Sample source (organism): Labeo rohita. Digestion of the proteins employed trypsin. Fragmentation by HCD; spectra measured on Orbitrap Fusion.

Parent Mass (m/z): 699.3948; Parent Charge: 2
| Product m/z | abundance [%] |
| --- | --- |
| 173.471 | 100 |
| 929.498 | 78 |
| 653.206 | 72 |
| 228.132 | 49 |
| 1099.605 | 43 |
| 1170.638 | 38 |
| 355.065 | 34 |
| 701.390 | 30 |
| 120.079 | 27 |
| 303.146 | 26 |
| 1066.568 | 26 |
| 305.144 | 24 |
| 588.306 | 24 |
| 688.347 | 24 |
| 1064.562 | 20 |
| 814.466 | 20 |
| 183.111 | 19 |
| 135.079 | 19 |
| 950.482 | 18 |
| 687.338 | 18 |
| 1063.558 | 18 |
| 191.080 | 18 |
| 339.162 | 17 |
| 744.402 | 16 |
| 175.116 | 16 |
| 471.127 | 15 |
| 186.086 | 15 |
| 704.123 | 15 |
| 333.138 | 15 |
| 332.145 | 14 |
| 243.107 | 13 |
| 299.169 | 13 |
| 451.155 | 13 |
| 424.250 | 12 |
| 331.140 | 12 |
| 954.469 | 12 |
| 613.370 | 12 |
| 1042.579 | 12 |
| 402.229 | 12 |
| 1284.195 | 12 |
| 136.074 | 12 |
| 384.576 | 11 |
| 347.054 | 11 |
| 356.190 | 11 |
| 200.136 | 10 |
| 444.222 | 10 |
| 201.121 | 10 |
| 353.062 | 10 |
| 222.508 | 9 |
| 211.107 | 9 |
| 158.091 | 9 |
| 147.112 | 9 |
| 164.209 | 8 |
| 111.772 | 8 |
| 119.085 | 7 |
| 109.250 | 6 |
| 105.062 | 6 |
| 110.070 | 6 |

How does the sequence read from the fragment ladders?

Neutral precursor mass: 1396.775 Da, from m/z 699.3948 at charge 2+.

We read the y series from the C-terminus, starting from water plus a proton (19.018):
y1 147.112: +128.094 = K
y 402.229: +255.117 = an unread stretch
y 588.306: +186.077 = W
y 701.390: +113.084 = L/I
y 814.466: +113.076 = L/I
y 929.498: +115.032 = D
y 1042.579: +113.081 = L/I
y 1099.605: +57.026 = G
y 1170.638: +71.033 = A
From the end of the y ladder to the whole peptide (MH+): 227.14 = maybe A + R, or K + V, or L/I + N, or Q + V; order not shown

Take a proton (1.007) as the start and read the b series from the N-terminus:
b2 228.132: +227.125 = maybe A + R, or L/I + N, or Q + V; order not shown
b3 299.169: +71.037 = A
b4 356.190: +57.021 = G

Combined: [gap 227.125]AGLDLLW[gap 255.117]K. These steps give only the mass of each gap. L stands for leucine or isoleucine, which have the same mass.

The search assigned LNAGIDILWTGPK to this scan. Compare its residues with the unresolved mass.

- LN: calculated 227.127, observed 227.125
- TGP: calculated 255.122, observed 255.117
Total: 1396.771 Da calculated, 1396.775 Da from the precursor.

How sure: 99%
Annotation:
ion	m/z
y1	147.112
a2	200.136
b2-17	211.107
b2	228.132
int NAG	243.107
b3	299.169
b4-17	339.162
b4	356.190
y4	402.229
y5	588.306
y6	701.390
y7	814.466
y8	929.498
y9	1042.579
y10	1099.605
y11	1170.638